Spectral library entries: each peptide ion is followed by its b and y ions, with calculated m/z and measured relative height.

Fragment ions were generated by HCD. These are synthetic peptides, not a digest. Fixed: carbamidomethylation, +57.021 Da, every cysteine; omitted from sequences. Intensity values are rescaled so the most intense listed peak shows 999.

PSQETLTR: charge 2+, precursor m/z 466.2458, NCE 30
175.12,103 y1
185.09,200 b2
276.17,80 y2
313.15,52 b3
374.20,26 y6(2+)
389.25,63 y3
417.72,23 y7(2+)
442.19,39 b4
490.30,252 y4
543.24,8 b5
619.34,331 y5
747.40,407 y6
757.37,7 b7
834.43,999 y7

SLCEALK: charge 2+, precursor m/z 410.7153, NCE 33
147.11,217 y1
201.12,151 b2
260.20,187 y2
310.66,44 y5(2+)
331.23,242 y3
367.20,41 y6(2+)
460.28,133 y4
620.31,999 y5
733.39,73 y6

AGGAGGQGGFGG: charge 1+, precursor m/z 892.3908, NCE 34
129.07,140 b2
133.06,34 y2
186.09,999 b3
257.12,558 b4
280.13,319 y3
314.15,756 b5
337.15,84 y4
371.17,727 b6
394.17,243 y5
499.23,400 b7
522.23,175 y6
556.25,139 b8
579.25,120 y7
613.27,187 b9
636.27,125 y8
707.31,60 y9
760.34,108 b10
764.33,64 y10
817.36,34 b11
821.35,22 y11

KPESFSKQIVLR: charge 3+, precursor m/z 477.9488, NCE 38
175.12,725 y1
226.15,126 b2
288.20,329 y2
355.20,55 b3
378.76,57 y6(2+)
387.27,722 y3
422.27,33 y7(2+)
442.23,71 b4
466.75,37 b8(2+)
495.81,43 y8(2+)
500.36,999 y4
539.32,149 y9(2+)
589.30,99 b5
603.85,130 y10(2+)
628.41,839 y5
652.37,180 y11(2+)
676.33,196 b6
756.51,203 y6
804.43,168 b7
843.54,336 y7
990.61,137 y8
1077.64,335 y9
1206.68,125 y10

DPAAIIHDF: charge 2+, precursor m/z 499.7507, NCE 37
166.09,127 y1
213.09,490 b2
281.11,92 y2
284.12,434 b3
355.16,184 b4
359.70,67 b7(2+)
418.17,999 y3
442.24,55 y8(2+)
468.25,52 b5
531.26,251 y4
644.34,86 y5
715.38,169 y6
786.41,147 y7

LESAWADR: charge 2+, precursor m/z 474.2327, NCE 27
175.12,75 y1
243.13,378 b2
274.13,22 y4(2+)
290.15,23 y2
309.65,6 y5(2+)
330.17,55 b3
353.17,7 y6(2+)
361.18,121 y3
401.20,10 b4
417.69,2 y7(2+)
547.26,224 y4
587.28,4 b5
618.30,125 y5
658.32,1 b6
705.33,999 y6
834.37,165 y7

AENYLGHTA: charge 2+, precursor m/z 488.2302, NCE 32
191.10,106 y2
201.09,999 b2
315.13,401 b3
328.16,323 y3
331.17,37 y6(2+)
385.18,682 y4
393.18,33 b7(2+)
452.71,22 y8(2+)
478.19,72 b4
498.27,592 y5
661.33,316 y6
775.37,630 y7
886.41,67 b8
904.42,61 y8

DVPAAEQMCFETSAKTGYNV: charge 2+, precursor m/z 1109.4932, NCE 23
232.13,40 y2
383.19,29 b4
454.23,44 b5
553.26,33 y5
583.27,36 b6
681.36,79 y6
752.39,30 y7
839.43,64 y8
842.37,51 b8
918.40,30 y16(2+)
940.47,70 y9
993.93,101 b18(2+)
1002.45,999 y18(2+)
1050.95,62 b19(2+)
1069.52,70 y10
1216.58,33 y11
1278.51,23 b11
1376.62,55 y12

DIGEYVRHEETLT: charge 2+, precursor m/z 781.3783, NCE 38
120.07,136 y1
229.12,999 b2
233.15,153 y2
286.14,673 b3
415.18,295 b4
485.74,134 b8(2+)
550.26,499 b9(2+)
578.25,89 b5
592.28,74 y5
614.78,710 b10(2+)
665.31,201 b11(2+)
729.34,76 y6
833.42,447 b7
885.44,212 y7
970.47,267 b8
984.51,186 y8
1099.52,139 b9
1147.57,233 y9
1228.56,151 b10
1276.62,85 y10
1333.64,451 y11

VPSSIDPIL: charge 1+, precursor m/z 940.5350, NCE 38
197.13,999 b2
245.19,350 y2
284.16,475 b3
342.24,607 y3
371.19,716 b4
457.27,157 y4
484.28,92 b5
599.30,792 b6
696.36,38 b7
841.47,45 y8

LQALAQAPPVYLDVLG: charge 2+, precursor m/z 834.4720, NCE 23
189.12,88 y2
242.15,39 b2
288.19,32 y3
313.19,95 b3
403.22,20 y4
426.27,129 b4
497.31,176 b5
516.30,14 y5
625.37,269 b6
679.37,180 y6
696.40,999 b7
793.46,39 b8
875.49,20 y8
972.54,637 y9
989.58,433 b10
1043.58,78 y10
1152.64,162 b11
1171.64,23 y11
1242.67,31 y12
1265.73,59 b12
1380.75,344 b13
1479.82,131 b14